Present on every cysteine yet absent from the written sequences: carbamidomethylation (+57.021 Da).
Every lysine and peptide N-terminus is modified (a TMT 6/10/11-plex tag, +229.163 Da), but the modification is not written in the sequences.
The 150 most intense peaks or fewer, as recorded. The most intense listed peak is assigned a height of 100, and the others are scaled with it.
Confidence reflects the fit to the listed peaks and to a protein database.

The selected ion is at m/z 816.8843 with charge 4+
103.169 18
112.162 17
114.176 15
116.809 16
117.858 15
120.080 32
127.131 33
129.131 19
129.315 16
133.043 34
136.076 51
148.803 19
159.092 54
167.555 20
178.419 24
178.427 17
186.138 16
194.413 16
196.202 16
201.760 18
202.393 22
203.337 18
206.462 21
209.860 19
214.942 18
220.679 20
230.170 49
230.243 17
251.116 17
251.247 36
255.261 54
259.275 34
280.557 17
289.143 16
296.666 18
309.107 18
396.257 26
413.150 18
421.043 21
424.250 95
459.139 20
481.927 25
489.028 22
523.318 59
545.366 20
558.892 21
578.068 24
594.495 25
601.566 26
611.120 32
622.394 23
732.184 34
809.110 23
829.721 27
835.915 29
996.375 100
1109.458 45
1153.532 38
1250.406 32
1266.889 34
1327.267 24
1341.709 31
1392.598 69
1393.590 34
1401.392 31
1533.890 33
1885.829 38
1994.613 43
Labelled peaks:
ion	m/z
y8	996.375
y9	1109.458
y11	1392.598
b2	424.250
b3	523.318
a2	396.257
imm. C(cam)	133.043
imm. Y	136.076
imm. W	159.092
whole tag	230.170
reporter	127.131
reporter	129.131
y11 iso1	1393.590
Match: GHVWALDNVYLGTGCPWLCSGHGYCR 0.60

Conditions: The sample originates from Mytilus galloprovincialis. Mediterranean mussels were challenged with waterborne Vibrio splendidus for 24 hours and hemolymph proteomes were compared with unchallenged controls. Hemocytes and serum were analysed separately, each as a TMT 10-plex of 5 control and 5 infected pools, fractionated into 8 high-pH fractions. The sample: run type: fraction series; material: hemocytes; tmt mix: 5 control and 5 Vibrio splendidus infected pools; fraction: high pH fraction 8. Digestion was done with trypsin. Spectra were acquired on LTQ Orbitrap Elite.